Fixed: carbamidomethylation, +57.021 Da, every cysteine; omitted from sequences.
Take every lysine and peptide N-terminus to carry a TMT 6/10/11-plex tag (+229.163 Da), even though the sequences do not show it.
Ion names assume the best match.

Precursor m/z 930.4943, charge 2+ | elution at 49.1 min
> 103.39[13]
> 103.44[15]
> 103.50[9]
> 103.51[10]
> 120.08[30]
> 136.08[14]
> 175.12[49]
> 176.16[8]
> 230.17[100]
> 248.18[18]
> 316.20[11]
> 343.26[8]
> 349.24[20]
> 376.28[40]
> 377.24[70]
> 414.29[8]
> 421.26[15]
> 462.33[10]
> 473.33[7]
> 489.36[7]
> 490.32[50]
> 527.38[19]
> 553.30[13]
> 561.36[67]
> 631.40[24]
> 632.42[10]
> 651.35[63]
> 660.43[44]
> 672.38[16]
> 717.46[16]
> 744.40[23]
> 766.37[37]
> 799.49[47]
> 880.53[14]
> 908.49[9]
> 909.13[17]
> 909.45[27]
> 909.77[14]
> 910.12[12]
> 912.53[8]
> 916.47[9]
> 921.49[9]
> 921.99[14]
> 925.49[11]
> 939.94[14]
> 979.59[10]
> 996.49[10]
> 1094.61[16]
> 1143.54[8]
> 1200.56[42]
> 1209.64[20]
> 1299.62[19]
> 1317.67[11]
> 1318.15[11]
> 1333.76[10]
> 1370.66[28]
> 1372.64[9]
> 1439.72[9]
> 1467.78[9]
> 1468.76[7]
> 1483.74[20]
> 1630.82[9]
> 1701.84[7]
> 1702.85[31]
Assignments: 175.12 = y1 +R | 421.26 = y3 +FV | 651.35 = y5 +TE | 766.37 = y6 +D | 1143.54 = y9 +YVD | 1200.56 = y10 +G | 1299.62 = y11 +V | 1370.66 = y12 +A | 1483.74 = y13 +I | 377.24 = b1 +F | 490.32 = b2 +I | 561.36 = b3 +A | 660.43 = b4 +V | 717.46 = b5 +G | 880.53 = b6 +Y | 979.59 = b7 +V | 1094.61 = b8 +D | 1209.64 = b9 +D | 1439.72 = b11 +TE | 349.24 = a1 | 462.33 = a2 | 921.49 = precursor-H2O²⁺ | 921.99 = precursor-NH3²⁺ | 120.08 = immonium F | 136.08 = immonium Y | 230.17 = cleaved tag
Interpretation: FIAVGYVDDTEFVR
Reliability: very strong
Modified residues: only the fixed ones; Calculated monoisotopic mass: 1858.9668 Da; Error: +3.9 ppm; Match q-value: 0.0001; Order not fixed by the main ion series: T10-E11, F12-V13

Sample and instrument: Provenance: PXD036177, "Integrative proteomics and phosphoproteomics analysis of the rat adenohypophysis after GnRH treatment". The sample was obtained from Rattus norvegicus. The sample: material: adenohypophysis; multiplexed conditions: negative control and GnRH (gonadorelin) treated. Protease used: trypsin. Instrument: Q Exactive HF, HCD.